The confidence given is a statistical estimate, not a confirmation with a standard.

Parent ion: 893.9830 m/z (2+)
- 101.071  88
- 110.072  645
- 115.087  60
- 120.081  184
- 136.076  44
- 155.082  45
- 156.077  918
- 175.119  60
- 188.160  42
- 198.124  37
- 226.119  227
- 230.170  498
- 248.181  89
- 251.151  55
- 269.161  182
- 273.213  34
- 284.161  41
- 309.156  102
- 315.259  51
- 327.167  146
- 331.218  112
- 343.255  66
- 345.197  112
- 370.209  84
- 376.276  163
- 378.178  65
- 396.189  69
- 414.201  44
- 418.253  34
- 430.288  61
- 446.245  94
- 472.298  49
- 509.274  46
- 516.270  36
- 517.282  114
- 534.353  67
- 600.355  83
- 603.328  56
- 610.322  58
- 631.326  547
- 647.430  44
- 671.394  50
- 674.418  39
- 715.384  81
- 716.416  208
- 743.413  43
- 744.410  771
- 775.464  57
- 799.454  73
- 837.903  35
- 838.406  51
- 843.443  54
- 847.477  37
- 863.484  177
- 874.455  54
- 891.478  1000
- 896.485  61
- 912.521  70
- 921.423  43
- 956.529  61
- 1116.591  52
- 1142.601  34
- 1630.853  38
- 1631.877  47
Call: [+229.1629]-DTANLFPQTSLTLH
Est. probability: 99%
Chemical formula: C77[13C]4H128N19[15N]O25
Calculated mass: 1785.9464 Da
Precursor error: +2.8 ppm
Matched intensity: 75%
Bonds covered: 10 of 13
Order not shown by the fragments: P7-Q8, T9-L11
Ion assignments:
101.071 immonium Q
110.072 immonium H
120.081 immonium F
156.077 y1
198.124 int. PQ-CO
226.119 int. PQ
230.170 cleaved tag
251.151 y2-H2O
269.161 y2
309.156 int. PQT-H2O
327.167 int. PQT
345.197 b1
370.209 y3
414.201 int. PQTS
418.253 a2
446.245 b2
517.282 b3
603.328 a4
631.326 b4
716.416 a5
744.410 b5
863.484 a6
874.455 b6-NH3
891.478 b6
896.485 y8
1116.591 b8
1631.877 b13

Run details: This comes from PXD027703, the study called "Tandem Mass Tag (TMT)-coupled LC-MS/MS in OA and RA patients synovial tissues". Taxon: Homo sapiens. The sample: run type: fraction series; material: synovial tissue; mixed groups: rheumatoid arthritis pools and osteoarthritis pools; extract: high pH reversed-phase peptide fraction. Cleavage enzyme: trypsin. Setup: Q Exactive, HCD.